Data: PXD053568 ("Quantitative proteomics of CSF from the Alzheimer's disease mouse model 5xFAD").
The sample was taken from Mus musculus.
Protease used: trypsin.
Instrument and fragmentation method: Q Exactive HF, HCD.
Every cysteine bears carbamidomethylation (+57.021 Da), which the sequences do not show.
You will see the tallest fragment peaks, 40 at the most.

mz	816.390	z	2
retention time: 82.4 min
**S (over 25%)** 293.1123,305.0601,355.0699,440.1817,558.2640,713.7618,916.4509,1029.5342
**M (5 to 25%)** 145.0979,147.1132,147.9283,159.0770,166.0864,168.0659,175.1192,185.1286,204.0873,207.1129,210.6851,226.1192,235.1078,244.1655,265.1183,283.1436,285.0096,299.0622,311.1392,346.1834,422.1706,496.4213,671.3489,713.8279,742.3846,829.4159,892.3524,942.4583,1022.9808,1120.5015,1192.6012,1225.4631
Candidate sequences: {"EYFYISSAIPDNGR": "99%"}
Bond coverage: 10 of 13
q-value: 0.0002
Residues whose order the peaks leave open: E1-Y2, P10-D11, N12-G13
Peak annotations: 159.0770 is int(SA) | 175.1192 is y1 | 185.1286 is int(AI) | 265.1183 is a2 | 283.1436 is int(YF-28) | 293.1123 is b2 | 311.1392 is int(YF) | 346.1834 is y3 | 422.1706 is b3-18 | 440.1817 is b3 | 558.2640 is y5 | 671.3489 is y6 | 742.3846 is y7 | 829.4159 is y8 | 916.4509 is y9 | 1029.5342 is y10 | 1192.6012 is y11